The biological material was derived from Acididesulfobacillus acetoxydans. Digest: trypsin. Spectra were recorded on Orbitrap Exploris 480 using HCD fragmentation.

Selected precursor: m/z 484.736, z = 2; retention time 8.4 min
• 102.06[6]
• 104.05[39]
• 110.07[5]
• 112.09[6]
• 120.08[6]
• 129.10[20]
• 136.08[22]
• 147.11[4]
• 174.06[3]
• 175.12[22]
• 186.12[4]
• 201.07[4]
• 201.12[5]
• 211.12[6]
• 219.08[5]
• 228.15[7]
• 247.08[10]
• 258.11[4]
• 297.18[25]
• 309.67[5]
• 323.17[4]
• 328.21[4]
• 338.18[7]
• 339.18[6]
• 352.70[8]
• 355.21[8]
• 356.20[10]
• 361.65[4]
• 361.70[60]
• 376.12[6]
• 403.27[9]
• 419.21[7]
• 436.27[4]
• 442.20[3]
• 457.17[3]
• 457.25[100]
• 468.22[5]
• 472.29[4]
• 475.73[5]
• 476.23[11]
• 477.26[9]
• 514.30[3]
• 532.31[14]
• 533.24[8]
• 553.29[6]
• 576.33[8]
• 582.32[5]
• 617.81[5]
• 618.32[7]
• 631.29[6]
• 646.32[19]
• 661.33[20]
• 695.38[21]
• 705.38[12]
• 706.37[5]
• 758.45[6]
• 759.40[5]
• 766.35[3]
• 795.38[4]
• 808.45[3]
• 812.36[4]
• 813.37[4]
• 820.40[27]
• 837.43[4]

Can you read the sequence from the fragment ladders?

The uncharged mass of the precursor at m/z 484.736 (2+) is 967.457 Da.

y ladder, read from the C-terminal end, beginning with water plus a proton (19.018):
y1 175.12: +156.10 = R
y2 338.18: +163.06 = Y
y(n) 837.43: +499.25 = a gap that this step does not resolve
From the final y ion to the full peptide (MH+): 131.03 = M

b series read N-terminus first; origin at a proton (1.007):
b2 247.08: +246.07 = tentatively D + M, order unknown
b3 376.12: +129.04 = E
b5 631.29: +255.17 = tentatively R + V, order unknown
The last b ion falls 319.16 short of MH+ minus water, which corresponds to tentatively R + Y, order unknown

Between the cleavages of b 247.08 and y 837.43, by the precursor mass: 115.04 = D

These steps get as far as MDE{255.17}YR, leaving the gaps open.

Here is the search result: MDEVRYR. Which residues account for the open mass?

VR weighs 255.170, for the gap of 255.17.
The peptide's calculated mass is 967.455 Da.

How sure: secure
Peak identities: y(5)^2 361.70 | imm(M) 104.05 | y(6)-NH3 820.40 | y(4)^2 297.18 | imm(Y) 136.08 | y(1) 175.12 | y(5)-NH3 705.38 | b(2) 247.08 | y(3)-NH3 477.26 | y(4)-NH3 576.33 | y(5)-H2O^2 352.70 | y(2) 338.18 | y(6)^2 419.21 | imm(R-NH3) 112.09 | b(3) 376.12 | b(5) 631.29 | imm(E) 102.06 | a(2) 219.08 | precursor-H2O^2 475.73 | y(6) 837.43
Apparently also in the isolation window: M(+15.99)EKGALLYEGKAK (3+, m/z 485.27): y(1) 147.11 | y(4) 403.27 | y(5) 532.31 | b(5) 533.24 | b(6) 646.32 | y(6) 695.38